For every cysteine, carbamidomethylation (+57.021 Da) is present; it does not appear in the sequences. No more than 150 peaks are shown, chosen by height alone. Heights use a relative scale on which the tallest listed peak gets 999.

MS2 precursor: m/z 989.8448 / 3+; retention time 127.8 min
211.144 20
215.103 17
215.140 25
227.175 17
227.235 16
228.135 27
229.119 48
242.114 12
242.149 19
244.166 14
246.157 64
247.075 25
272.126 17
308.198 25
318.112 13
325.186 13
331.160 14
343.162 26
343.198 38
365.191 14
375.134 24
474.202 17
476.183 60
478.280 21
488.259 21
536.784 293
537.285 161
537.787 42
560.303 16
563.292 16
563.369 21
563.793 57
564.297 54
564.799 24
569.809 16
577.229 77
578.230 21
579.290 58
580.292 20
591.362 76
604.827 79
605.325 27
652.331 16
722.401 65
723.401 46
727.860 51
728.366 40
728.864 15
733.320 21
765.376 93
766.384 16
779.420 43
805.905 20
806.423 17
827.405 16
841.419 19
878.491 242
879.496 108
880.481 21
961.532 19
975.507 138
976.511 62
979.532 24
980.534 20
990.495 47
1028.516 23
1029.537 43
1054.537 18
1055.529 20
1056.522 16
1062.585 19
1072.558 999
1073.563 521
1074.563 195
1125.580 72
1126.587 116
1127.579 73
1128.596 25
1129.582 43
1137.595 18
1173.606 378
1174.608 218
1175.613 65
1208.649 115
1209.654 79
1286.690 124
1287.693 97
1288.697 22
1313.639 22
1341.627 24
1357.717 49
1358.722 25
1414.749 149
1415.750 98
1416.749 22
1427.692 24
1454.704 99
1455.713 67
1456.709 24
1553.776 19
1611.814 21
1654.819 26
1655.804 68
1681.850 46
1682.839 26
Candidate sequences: {"ILNHLMGVTTGAMDVGALTPPLWGFEAR": "99%"}
Formula: C134H211N35O37S2
Monoisotopic mass: 2966.5147 Da
From protein: NADH-quinone oxidoreductase subunit D (nuoD, A1B495)
Protein positions: 127-154
Assigned peaks:
211.144,internal PL
215.103,internal DV
215.140,internal LT
227.175,b2
228.135,internal LN
242.149,internal GAL
246.157,y2
247.075,internal MD
272.126,internal DVG
308.198,internal PPL
318.112,internal AMD
331.160,internal TTGA
343.162,internal DVGA
343.198,internal GALT
365.191,internal LNH
375.134,internal GAMD
478.280,b4
488.259,y8^2
536.784,y9^2
537.285,y9^2+i
537.787,y9^2+2i
560.303,b11-H2O^2
563.369,a5
579.290,y5
580.292,y5+i
591.362,b5
604.827,b12^2
605.325,b12^2+i
722.401,b6
723.401,b6+i
727.860,b14^2
728.366,b14^2+i
728.864,b14^2+2i
765.376,y6
766.384,y6+i
779.420,b7
805.905,b16^2
806.423,y15-NH3^2
841.419,b17^2
878.491,b8
879.496,b8+i
961.532,b9-H2O
975.507,y8
976.511,y8+i
979.532,b9
980.534,b9+i
1054.537,y9-H2O
1055.529,y9-NH3
1062.585,b10-H2O
1072.558,y9
1073.563,y9+i
1074.563,y9+2i
1137.595,b11
1173.606,y10
1174.608,y10+i
1175.613,y10+2i
1208.649,b12
1209.654,b12+i
1286.690,y11
1287.693,y11+i
1288.697,y11+2i
1357.717,y12
1358.722,y12+i
1414.749,y13
1415.750,y13+i
1416.749,y13+2i
1454.704,b14
1455.713,b14+i
1456.709,b14+2i
1553.776,b15
1611.814,y15-NH3
1681.850,b17
1682.839,b17+i

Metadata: Species: Paracoccus denitrificans PD1222. Sample conditions: strain: PD1222; material: cells; time: mid-exponential phase; extract: SDS lysate, tryptic peptides (SP3). Proteins were proteolysed with trypsin. Mass spectrometer: Q Exactive.